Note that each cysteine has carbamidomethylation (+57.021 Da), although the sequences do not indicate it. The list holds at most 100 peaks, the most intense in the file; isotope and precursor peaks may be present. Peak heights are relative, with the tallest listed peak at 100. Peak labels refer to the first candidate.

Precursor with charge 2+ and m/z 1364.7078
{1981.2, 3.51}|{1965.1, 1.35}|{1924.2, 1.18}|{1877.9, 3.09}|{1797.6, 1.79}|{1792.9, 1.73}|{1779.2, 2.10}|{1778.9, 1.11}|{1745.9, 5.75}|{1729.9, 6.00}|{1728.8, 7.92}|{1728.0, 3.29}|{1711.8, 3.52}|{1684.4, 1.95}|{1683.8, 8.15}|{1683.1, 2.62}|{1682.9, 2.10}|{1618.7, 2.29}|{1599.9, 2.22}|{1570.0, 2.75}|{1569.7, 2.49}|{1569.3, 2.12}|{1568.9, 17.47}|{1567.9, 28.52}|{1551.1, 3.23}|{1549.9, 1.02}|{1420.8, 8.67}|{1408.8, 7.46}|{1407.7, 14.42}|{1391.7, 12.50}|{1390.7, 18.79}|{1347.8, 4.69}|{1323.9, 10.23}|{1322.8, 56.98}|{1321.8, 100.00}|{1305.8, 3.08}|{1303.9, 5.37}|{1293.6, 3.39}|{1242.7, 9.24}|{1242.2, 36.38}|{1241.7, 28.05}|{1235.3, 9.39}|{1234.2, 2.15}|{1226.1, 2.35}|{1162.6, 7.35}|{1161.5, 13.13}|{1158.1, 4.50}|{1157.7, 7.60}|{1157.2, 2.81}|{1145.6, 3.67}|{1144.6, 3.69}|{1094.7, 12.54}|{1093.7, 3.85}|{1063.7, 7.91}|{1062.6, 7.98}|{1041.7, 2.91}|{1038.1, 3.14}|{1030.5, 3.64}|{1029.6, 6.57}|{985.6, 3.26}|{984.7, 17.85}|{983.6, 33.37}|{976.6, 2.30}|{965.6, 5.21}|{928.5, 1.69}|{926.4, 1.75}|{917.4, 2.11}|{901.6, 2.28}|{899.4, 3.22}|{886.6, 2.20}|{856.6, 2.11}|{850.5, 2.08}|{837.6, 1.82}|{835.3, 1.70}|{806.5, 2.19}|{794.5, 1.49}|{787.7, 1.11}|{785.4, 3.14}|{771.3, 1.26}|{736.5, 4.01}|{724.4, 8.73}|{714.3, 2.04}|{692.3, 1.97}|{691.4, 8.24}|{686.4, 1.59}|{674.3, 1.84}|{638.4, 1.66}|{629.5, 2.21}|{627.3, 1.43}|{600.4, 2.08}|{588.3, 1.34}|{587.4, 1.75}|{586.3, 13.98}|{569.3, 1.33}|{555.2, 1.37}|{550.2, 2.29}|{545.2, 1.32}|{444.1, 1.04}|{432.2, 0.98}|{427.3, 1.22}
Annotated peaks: a4 = 550.2 | y6 = 586.3 | y6 M+1 = 587.4 | b5-NH3 = 674.3 | b5 = 691.4 | b5 M+1 = 692.3 | y7 = 714.3 | y8 = 785.4 | y9 = 886.6 | y10-H2O = 965.6 | y10 = 983.6 | y10 M+1 = 984.7 | b9-NH3 = 1029.6 | b9-NH3 M+1 = 1030.5 | y11-H2O = 1093.7 | y11-NH3 = 1094.7 | b10-NH3 = 1144.6 | b10 = 1161.5 | b10 M+1 = 1162.6 | b23 2+ = 1235.3 | y13-H2O = 1303.9 | y13 = 1321.8 | y13 M+1 = 1322.8 | b12-NH3 = 1390.7 | b12-NH3 M+1 = 1391.7 | b12 = 1407.7 | b12 M+1 = 1408.8 | y14 = 1420.8 | y15-H2O = 1549.9 | y15 = 1567.9 | y15 M+1 = 1568.9 | b14-H2O = 1599.9 | y16 = 1682.9 | b15-H2O = 1728.0 | b15-NH3 = 1728.8 | b15-NH3 M+1 = 1729.9 | b15 = 1745.9 | y19 = 1981.2
Shortlist:
  WYNNIGGQIDFVPLQPTAKPGGDIK, probability 99%
Modifications: none
Formula: C126H190N32O36
Explained intensity: 65%
Bond coverage: 12 of 24
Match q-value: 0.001
Measured neutral mass: 2727.401 Da

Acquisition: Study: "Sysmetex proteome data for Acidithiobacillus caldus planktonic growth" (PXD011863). Species: Acidithiobacillus caldus. Recorded for this sample: material: planktonic cells. Protease for the digest: trypsin. Instrument used: LTQ Orbitrap Elite. Expect fragment mass errors of up to 0.5 m/z.